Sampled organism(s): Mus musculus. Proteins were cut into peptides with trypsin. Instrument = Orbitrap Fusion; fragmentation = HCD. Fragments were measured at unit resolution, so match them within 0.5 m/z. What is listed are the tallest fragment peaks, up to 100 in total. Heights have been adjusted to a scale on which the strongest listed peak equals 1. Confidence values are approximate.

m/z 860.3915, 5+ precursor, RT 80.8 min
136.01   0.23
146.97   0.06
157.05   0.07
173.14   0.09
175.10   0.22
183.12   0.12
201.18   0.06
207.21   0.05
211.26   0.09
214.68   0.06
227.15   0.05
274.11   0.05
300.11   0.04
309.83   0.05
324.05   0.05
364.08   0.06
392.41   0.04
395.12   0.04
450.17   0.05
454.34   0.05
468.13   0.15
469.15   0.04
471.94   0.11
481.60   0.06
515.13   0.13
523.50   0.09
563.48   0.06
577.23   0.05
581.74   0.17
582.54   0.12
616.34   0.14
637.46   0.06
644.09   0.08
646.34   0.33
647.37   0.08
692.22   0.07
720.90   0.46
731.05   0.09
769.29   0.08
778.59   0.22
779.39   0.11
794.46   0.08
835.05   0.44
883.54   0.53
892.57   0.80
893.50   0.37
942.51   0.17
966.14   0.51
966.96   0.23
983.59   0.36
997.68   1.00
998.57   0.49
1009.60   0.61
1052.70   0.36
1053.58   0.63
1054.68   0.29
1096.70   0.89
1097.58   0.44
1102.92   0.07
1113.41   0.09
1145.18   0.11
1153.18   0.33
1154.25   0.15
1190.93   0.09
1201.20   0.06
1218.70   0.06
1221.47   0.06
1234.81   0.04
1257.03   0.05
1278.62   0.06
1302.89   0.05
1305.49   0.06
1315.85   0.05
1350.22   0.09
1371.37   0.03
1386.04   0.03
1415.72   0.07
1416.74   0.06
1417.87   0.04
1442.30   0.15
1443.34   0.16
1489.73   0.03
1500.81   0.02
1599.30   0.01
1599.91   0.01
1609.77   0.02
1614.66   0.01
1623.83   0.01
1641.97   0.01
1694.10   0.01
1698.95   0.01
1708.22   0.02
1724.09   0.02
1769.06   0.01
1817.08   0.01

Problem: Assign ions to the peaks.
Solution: 136.01 -> imm. Y, 157.05 -> y1-H2O, 175.10 -> y1, 515.13 -> b5, 581.74 -> y8(2+), 616.34 -> y4, 646.34 -> b6, 647.37 -> b6 M+1, 720.90 -> y10(2+), 731.05 -> y5, 769.29 -> y18(3+), 778.59 -> y11(2+), 835.05 -> y12(2+), 892.57 -> b17(2+) or y13(2+), 966.14 -> y14(2+), 997.68 -> b19(2+), 1009.60 -> y15(2+), 1052.70 -> b10, 1096.70 -> y17(2+), 1145.18 -> y29(3+), 1153.18 -> y18(2+), 1278.62 -> b12, 1315.85 -> b25(2+), 1350.22 -> y22(2+), 1415.72 -> b13, 1416.74 -> b13 M+1, 1442.30 -> y24(2+), 1599.91 -> b15

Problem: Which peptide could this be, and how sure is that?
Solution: RSAAEMYGSVPEHPSPSPLLSSSFDLDYDFQRDYYDR
Probability: 99%

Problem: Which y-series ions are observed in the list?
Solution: y1, y4, y5, y8, y10, y11, y12, y14, y15, y17, y18, y22, y24 and y29.